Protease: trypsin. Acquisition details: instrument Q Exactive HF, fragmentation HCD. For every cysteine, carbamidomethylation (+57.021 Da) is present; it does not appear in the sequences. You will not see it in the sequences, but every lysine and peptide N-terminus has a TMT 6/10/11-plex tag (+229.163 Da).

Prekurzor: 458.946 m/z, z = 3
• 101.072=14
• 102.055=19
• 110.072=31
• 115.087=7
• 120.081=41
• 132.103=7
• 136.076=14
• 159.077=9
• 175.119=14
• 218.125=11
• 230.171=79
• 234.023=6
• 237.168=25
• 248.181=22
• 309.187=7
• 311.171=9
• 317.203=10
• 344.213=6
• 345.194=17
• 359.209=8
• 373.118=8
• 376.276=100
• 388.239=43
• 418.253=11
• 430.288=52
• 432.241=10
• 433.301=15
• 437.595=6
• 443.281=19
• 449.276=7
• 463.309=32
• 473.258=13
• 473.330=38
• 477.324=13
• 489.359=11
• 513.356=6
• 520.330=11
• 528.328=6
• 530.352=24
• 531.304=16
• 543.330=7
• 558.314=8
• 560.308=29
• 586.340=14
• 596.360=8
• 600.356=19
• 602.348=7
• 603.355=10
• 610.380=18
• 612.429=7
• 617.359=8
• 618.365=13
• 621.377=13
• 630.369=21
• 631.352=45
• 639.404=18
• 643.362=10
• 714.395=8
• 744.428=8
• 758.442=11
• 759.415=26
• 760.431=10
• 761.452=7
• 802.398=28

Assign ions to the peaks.
376.276 is y1 +K, 473.330 is y2 +P, 237.168 is y2++, 530.352 is y3 +G, 560.308 is b3 +AMQ, 631.352 is b4 +A, 744.428 is b5 +L, 101.072 is immonium Q, 230.171 is whole tag

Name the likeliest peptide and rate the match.
AMQALTGPK
Estimated probability: 0.99

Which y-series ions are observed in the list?
y1, y2 and y3.